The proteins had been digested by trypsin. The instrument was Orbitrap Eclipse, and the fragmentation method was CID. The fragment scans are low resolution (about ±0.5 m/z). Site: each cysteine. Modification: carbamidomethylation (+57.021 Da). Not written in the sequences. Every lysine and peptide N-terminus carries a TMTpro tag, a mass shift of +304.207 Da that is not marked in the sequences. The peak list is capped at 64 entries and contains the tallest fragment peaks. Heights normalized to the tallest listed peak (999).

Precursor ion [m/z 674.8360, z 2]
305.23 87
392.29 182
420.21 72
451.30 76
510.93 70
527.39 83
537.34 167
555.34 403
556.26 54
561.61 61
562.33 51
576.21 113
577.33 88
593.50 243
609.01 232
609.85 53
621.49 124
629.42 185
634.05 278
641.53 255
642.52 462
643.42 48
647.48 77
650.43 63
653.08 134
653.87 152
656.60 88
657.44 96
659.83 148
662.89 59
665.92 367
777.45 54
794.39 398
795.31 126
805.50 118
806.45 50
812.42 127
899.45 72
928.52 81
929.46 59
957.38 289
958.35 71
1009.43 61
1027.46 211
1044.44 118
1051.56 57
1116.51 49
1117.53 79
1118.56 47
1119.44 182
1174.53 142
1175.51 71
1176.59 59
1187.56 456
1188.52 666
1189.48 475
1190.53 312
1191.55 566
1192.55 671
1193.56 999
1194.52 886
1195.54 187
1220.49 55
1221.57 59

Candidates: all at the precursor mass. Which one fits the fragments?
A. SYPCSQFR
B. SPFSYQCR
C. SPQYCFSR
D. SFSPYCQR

Which one? A, SYPCSQFR.

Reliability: very strong
Matched peaks:
555.34,b2
794.39,y6
665.92,p-H2O++
957.38,y7
1027.46,b6
392.29,b1
537.34,y4 or b2-H2O
1174.53,b7
812.42,b4
795.31,y6 isotope
305.23,y2-NH3
527.39,a2
899.45,b5
1175.51,b7 isotope
958.35,y7 isotope
1009.43,b6-H2O
777.45,y6-NH3
556.26,b2 isotope